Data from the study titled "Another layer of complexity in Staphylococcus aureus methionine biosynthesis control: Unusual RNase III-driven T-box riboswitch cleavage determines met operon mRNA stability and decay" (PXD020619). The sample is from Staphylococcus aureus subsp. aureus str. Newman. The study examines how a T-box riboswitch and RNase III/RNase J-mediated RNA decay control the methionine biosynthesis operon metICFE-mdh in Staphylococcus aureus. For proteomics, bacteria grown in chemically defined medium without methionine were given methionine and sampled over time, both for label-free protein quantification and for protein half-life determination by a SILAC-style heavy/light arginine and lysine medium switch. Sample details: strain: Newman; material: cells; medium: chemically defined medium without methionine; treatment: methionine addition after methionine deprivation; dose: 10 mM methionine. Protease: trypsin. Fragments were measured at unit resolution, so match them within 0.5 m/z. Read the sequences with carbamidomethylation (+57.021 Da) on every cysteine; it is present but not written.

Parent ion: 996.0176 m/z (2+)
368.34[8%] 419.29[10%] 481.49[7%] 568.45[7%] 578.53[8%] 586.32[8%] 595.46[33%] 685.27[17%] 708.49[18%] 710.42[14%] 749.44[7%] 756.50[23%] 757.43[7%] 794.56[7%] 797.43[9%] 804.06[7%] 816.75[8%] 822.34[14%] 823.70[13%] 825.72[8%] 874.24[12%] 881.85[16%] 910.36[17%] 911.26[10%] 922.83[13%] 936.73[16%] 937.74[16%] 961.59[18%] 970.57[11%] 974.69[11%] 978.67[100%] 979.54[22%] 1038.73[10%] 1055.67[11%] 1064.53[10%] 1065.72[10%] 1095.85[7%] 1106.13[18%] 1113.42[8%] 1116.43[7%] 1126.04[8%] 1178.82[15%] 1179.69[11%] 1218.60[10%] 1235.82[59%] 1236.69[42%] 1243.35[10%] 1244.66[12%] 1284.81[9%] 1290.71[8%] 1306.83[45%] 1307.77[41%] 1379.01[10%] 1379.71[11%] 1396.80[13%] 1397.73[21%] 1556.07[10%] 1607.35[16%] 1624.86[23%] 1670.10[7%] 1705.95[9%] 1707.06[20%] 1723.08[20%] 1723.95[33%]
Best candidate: DLLDEVAGNQNNINLVNK[Label:13C(6)15N(2)] - 0.99
Mods: a heavy SILAC label on K18 | Molecular formula: C77[13C]6H139N23[15N]2O31 | Calculated mass: 1990.0211 Da | Mass error: -0.2 ppm | Explained intensity: 45% | Bonds covered: 12 of 17 | Protein's organism: Staphylococcus aureus
Peak labels: 368.34 (y3); 481.49 (y4); 568.45 (b5-H2O); 578.53 (y5-NH3); 586.32 (b5); 595.46 (y5); 685.27 (b6); 708.49 (y6); 756.50 (b7); 757.43 (b7 isotope); 816.75 (y15-H2O 2+); 825.72 (y15 2+); 936.73 (y8); 1038.73 (b10-NH3); 1055.67 (b10); 1064.53 (y9); 1178.82 (y10); 1179.69 (y10 isotope); 1235.82 (y11); 1236.69 (y11 isotope); 1306.83 (y12); 1307.77 (y12 isotope); 1379.71 (b13-NH3); 1396.80 (b13); 1705.95 (b16-NH3); 1723.08 (b16)